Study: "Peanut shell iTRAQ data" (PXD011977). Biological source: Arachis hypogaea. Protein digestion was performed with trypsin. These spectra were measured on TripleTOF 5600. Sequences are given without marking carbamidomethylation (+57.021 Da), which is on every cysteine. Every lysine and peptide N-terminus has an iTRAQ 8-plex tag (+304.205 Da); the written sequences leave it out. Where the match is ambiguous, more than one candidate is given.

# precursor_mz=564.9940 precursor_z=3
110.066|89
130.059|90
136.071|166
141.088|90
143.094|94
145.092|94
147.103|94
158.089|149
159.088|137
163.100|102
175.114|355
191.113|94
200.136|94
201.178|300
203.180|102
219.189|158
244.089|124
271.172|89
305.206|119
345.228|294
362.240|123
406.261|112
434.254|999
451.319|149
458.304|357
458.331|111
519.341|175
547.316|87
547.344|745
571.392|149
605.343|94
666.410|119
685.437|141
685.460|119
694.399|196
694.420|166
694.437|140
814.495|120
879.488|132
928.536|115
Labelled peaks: 271.172 (y2-NH3) | 345.228 (y3) | 406.261 (a1) | 434.254 (b1) | 458.304 (y4) | 519.341 (a2) | 547.344 (b2) | 571.392 (y5) | 666.410 (a3) | 685.437 (y6) | 694.399 (b3) | 879.488 (b5) | 928.536 (y8)
Ranking:
1. ELFANENILGLR (prob. 99%)
Modifications: only the fixed ones
Elemental formula: C69[13C]7H125N20[15N]O22
Calculated monoisotopic mass: 1691.9513 Da
Mass error: +5.2 ppm
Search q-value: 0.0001
Precursor neutral mass: 1691.960 Da